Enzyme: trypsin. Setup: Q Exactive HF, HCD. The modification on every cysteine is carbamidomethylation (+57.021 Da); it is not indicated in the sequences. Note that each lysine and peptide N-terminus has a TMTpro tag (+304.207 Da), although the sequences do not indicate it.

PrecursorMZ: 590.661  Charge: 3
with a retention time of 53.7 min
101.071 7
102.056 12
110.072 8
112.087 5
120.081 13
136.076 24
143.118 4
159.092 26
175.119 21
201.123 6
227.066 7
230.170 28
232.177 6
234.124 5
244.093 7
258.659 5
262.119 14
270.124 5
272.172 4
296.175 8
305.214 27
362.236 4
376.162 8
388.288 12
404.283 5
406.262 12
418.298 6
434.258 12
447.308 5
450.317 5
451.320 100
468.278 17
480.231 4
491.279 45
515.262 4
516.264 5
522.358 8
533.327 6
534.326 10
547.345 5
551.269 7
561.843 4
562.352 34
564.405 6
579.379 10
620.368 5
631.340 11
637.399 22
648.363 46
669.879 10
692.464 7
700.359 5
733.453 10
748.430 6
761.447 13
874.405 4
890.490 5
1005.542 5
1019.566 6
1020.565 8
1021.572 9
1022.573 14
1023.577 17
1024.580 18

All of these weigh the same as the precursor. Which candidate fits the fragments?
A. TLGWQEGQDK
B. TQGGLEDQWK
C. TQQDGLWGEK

TQGGLEDQWK, option B.

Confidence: 99%
Matched peaks: 451.320 -> y1, 648.363 -> b4, 305.214 -> tag ion, 159.092 -> imm(W), 637.399 -> y2, 761.447 -> b5, 406.262 -> b1, 102.056 -> imm(E), 631.340 -> b4-NH3, 534.326 -> b2, 733.453 -> a5, 101.071 -> imm(Q), 748.430 -> y3-NH3, 890.490 -> b6, 620.368 -> y2-NH3